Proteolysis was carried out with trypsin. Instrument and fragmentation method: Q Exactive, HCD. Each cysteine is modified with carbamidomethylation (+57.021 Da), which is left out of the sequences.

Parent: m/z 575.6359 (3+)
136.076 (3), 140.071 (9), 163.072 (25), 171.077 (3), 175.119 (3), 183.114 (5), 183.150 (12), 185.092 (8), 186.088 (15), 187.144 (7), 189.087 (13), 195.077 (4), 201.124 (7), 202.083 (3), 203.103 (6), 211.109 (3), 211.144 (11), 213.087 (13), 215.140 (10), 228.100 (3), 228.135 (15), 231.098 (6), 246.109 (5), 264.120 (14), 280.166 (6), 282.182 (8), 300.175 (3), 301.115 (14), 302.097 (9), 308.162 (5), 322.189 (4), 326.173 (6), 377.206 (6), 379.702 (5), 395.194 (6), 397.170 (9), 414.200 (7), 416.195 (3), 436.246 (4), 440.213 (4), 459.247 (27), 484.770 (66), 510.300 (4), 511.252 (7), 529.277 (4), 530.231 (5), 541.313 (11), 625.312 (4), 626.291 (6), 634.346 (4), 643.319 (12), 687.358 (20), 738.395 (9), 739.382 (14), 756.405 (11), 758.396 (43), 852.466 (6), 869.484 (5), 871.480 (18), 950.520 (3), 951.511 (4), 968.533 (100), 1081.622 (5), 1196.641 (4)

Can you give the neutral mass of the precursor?
Taking the proton mass 1.00728 off the m/z and then multiplying by 3 gives 1723.886 Da.

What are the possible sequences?
ETLNADIPLAIDHFR [almost certain]

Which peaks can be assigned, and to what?
175.12 -> y(1), 322.19 -> y(2), 459.25 -> y(3), 687.36 -> y(5), 758.40 -> y(6), 379.70 -> y(6)^2, 871.48 -> y(7), 436.25 -> y(7)^2, 968.53 -> y(8), 484.77 -> y(8)^2, 1081.62 -> y(9), 541.31 -> y(9)^2, 1196.64 -> y(10), 634.35 -> y(11)^2, 231.10 -> b(2), 950.52 -> y(8)-H2O, 951.51 -> y(8)-NH3, 213.09 -> b(2)-H2O, 326.17 -> b(3)-H2O, 440.21 -> b(4)-H2O, 511.25 -> b(5)-H2O, 203.10 -> a(2), 183.15 -> internal-IP-CO, 186.09 -> internal-NA, 187.14 -> internal-TL-CO, 211.14 -> internal-IP, 215.14 -> internal-TL, 228.14 -> internal-LN, 282.18 -> internal-PLA, 301.12 -> internal-NAD, 414.20 -> internal-LNAD

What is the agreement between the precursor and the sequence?
Compared with the calculated m/z (575.6371), the error amounts to -2.0 ppm.

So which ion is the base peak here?
At m/z 968.533 the ion is y(8), which denotes the last 8 residues (PLAIDHFR), charge 1+.